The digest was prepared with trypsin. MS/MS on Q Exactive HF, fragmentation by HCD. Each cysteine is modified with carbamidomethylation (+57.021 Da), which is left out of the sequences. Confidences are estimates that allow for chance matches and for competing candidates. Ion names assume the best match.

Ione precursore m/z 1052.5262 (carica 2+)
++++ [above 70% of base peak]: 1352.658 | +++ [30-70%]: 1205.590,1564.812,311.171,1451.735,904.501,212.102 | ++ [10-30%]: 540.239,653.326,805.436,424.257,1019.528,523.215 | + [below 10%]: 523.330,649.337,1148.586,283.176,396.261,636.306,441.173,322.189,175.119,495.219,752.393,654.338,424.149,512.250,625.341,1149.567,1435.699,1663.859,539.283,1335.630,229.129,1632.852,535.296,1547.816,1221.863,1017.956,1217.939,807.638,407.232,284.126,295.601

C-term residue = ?
R, that is, arginine.

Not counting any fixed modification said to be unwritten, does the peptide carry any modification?
Negative.

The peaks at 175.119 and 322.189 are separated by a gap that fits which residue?
Gap 147.070: phenylalanine (F), residue mass 147.068.

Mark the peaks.
y1+ = 175.119 | internal PN = 212.102 | internal PNV = 311.171 | y2+ = 322.189 | b4-NH3+ = 424.149 | internal PNVL = 424.257 | b4+ = 441.173 | a5+ = 512.250 | b5-NH3+ = 523.215 | y5+ = 535.296 | b5+ = 540.239 | b6-NH3+ = 636.306 | y6+ = 649.337 | b6+ = 653.326 | b7+ = 752.393 | y8+ = 805.436 | y9+ = 904.501 | y10+ = 1019.528 | y12+ = 1205.590 | y13-NH3+ = 1335.630 | y13+ = 1352.658 | y14+ = 1451.735 | y15+ = 1564.812

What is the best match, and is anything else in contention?
NDPNVLVFGEDVGVNGGVFR (confidence 0.99)

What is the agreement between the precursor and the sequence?
Error -0.3 ppm vs. calculated m/z 1052.5265.

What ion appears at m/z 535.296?
m/z 535.296 = y5+; the last 5 residues (GGVFR), charge 1+.

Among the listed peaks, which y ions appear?
y1, y2, y5, y6, y8, y9, y10, y12, y13, y14 and y15.